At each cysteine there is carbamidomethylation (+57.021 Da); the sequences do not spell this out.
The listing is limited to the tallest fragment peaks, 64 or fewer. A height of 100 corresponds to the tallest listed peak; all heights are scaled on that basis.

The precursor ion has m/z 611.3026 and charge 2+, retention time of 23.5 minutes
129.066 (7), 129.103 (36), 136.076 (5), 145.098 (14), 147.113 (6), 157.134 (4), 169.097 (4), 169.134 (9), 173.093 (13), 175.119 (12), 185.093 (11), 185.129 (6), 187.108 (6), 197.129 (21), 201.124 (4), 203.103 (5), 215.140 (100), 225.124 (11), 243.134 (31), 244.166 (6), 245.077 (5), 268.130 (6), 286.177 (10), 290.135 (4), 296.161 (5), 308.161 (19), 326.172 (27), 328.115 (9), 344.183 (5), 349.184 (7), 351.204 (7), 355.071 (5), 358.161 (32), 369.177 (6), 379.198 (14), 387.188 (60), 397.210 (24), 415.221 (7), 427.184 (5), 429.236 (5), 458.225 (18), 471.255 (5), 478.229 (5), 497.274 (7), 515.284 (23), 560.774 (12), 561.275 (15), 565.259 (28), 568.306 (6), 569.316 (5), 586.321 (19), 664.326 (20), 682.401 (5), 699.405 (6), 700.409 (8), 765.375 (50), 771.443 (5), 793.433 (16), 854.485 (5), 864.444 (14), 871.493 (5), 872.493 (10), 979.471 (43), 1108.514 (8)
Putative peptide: LEN(deam)VTVSESSR
ID confidence: 99%
Lower-ranked matches: -
PTMs: deamidation on N3
Chemical formula: C49H84N14O22
Precursor mass error: +1.8 ppm
Explained intensity: 40%
Cleavages seen: 9 of 10
Taxon: Homo sapiens
Neutral mass: 1220.591 Da
Stretches of unproven order: none
Ion assignments:
175.119 → y1
215.140 → a2
225.124 → b2-H2O
243.134 → b2
349.184 → y3
358.161 → b3
415.221 → int(N(deam)VTV)
478.229 → y4
565.259 → y5
664.326 → y6
765.375 → y7
864.444 → y8
979.471 → y9
1108.514 → y10

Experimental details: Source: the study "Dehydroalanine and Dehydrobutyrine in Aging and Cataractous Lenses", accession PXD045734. The sample originates from Homo sapiens. Experimental condition: material: lens fiber cells; extract: urea-insoluble fraction. Cleaved with trypsin. The peptide ions were fragmented by HCD; the mass spectrometer was Q Exactive.